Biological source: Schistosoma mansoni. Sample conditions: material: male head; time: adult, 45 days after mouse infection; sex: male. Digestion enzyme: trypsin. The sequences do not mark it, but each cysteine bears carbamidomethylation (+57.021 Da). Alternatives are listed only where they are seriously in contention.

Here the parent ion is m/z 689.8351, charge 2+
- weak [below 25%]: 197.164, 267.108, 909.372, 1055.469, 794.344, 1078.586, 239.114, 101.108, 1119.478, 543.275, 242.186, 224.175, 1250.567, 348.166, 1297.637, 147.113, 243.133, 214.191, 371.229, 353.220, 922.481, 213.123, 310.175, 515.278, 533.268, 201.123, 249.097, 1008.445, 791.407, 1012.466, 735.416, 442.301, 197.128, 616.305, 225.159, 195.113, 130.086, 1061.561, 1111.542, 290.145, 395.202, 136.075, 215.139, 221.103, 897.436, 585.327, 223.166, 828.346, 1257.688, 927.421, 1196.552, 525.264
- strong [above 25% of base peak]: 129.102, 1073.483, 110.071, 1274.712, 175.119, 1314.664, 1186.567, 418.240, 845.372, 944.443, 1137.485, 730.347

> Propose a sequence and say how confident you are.
KIEVDNM(ox)DKDR [confident, 99%]

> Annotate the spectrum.
1073.483 y9-CH4SO, 175.119 y1, 1186.567 y10-CH4SO, 418.240 y3, 845.372 y7-CH4SO, 944.443 y8-CH4SO, 1137.485 y9, 730.347 y6-CH4SO, 909.372 y7, 794.344 y6, 101.108 a1, 1119.478 y9-H2O, 242.186 b2, 224.175 b2-H2O, 1250.567 y10, 214.191 a2, 371.229 b3, 353.220 b3-H2O, 533.268 y4, 1008.445 y8, 616.305 y5-CH4SO, 225.159 b2-NH3, 290.145 y2, 897.436 b8-CH4SO, 585.327 b5

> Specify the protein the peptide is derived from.
TPM domain-containing protein (G4VT07), residues 107 to 117 (not unique: other genes encoding it, 1).